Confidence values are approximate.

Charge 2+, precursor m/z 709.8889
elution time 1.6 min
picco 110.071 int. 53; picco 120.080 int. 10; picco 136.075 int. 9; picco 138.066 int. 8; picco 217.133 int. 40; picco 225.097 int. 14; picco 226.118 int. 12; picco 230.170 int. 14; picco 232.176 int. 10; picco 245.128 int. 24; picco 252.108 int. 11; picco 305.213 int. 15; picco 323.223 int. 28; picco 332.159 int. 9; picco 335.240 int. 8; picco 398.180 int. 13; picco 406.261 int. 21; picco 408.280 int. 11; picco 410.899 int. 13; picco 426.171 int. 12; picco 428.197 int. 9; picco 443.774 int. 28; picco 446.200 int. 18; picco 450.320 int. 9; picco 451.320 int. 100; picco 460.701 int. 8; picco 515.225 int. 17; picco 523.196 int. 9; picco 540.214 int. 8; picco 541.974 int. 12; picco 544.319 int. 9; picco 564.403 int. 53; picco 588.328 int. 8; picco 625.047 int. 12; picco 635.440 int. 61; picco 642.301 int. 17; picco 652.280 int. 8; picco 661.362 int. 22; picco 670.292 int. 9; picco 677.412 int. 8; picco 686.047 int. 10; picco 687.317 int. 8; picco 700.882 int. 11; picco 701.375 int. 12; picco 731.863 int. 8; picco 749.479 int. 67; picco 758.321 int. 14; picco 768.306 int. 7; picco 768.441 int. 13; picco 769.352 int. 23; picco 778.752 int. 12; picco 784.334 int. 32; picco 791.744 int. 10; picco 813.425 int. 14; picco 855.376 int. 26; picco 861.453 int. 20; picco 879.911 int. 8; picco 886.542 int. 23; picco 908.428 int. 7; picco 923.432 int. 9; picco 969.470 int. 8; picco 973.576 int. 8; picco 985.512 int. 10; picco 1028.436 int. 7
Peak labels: 451.320 y1 +K(+304.21), 564.403 y2 +L, 635.440 y3 +A, 749.479 y4 +N, 886.542 y5 +H, 443.774 y5(2+), 973.576 y6 +S, 544.319 y7(2+) +N, 661.362 y9(2+) +FS, 245.128 b2 +PF, 332.159 b3 +S, 446.200 b4 +N, 670.292 b6 +SH, 784.334 b7 +N, 855.376 b8 +A, 428.197 b8(2+), 515.225 b5-H2O, 652.280 b6-H2O, 217.133 a2, 642.301 a6, 700.882 prec-H2O(2+), 701.375 prec-NH3(2+), 225.097 int(SH), 252.108 int(HN), 426.171 int(SNSH), 110.071 Imm-H, 120.080 Imm-F, 305.213 cleaved tag
Hits:
1. PFSNSHNALK(+304.21) [high]
Modifications: a TMTpro tag on K10
Molecular formula: C57[13C]7H100N16[15N]2O18
Calculated monoisotopic mass: 1417.7639 Da
Precursor error: -0.4 ppm
Intensity explained: 64%
Cleavages seen: 9 of 9
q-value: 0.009
Stretches of unproven order: none

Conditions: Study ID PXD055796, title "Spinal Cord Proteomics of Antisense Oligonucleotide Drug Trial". organism=Homo sapiens. Recorded for this sample: run type: fraction series; material: spinal cord tissue; extract: high-pH reversed-phase peptide fraction; fraction: 86. Proteolytic enzyme: trypsin. Instrument: Orbitrap Astral (fragmentation by HCD).